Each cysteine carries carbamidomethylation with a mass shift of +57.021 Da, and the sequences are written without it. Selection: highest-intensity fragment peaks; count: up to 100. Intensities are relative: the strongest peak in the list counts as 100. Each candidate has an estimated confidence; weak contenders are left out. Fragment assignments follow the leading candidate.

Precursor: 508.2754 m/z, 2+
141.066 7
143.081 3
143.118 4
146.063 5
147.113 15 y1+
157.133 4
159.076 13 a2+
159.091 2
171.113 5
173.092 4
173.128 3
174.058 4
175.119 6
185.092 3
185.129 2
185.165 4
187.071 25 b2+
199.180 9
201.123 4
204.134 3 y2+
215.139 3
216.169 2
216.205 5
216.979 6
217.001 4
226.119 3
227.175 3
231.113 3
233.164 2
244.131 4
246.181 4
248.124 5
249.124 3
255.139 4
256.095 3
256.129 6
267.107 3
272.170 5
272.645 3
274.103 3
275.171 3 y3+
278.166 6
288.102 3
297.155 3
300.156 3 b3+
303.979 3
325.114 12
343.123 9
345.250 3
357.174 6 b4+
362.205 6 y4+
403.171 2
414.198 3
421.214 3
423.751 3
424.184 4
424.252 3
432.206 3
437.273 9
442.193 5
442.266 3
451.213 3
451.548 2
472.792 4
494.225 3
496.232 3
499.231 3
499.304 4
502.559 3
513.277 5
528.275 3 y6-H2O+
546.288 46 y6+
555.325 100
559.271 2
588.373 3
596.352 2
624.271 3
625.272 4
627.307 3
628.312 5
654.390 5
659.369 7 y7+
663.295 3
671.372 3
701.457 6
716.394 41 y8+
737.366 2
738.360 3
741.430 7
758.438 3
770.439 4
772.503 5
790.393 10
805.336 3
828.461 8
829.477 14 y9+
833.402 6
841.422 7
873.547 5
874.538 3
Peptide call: GEIGLP(ox)ASAGK (70%) or something else (30%)
Measured neutral mass: 1014.536 Da

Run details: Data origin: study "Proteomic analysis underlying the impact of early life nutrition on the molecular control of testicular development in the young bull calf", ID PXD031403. Material from Bos taurus was analysed. Recorded for this sample: material: testes parenchyma. The protease used was trypsin. Spectra were acquired by HCD fragmentation; the instrument was Q Exactive.